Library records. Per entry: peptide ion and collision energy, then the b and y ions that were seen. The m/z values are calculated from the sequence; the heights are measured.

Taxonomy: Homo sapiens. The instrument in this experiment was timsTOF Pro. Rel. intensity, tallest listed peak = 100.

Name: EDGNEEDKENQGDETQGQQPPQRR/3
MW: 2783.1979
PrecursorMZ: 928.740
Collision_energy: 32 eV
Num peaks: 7
327.196 90 y5^2
416.141 60 b4
545.184 100 b5
653.384 77 y5
748.864 83 y13^2
795.295 49 b14^2
934.436 65 y16^2

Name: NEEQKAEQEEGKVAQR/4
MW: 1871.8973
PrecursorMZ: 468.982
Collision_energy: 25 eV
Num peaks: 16
303.178 47 y2
329.703 78 y6^2
374.215 84 y3
394.225 78 y7^2
458.746 49 y8^2
473.283 33 y4
587.297 55 y10^2
601.378 65 y5
622.815 64 y11^2
658.399 30 y6
686.863 100 y12^2
750.352 35 b13^2
787.442 37 y7
916.485 25 y8
957.427 20 b8
1244.623 71 y11

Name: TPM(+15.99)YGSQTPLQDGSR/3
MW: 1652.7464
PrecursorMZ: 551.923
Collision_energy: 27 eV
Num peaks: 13
319.172 41 y3
346.143 39 b3
386.701 100 y7^2
434.199 59 y4
437.225 52 y8^2
509.206 25 b4
562.258 77 y5
653.260 35 b6
675.342 59 y6
772.395 89 y7
781.319 32 b7
873.442 27 y8
882.366 35 b8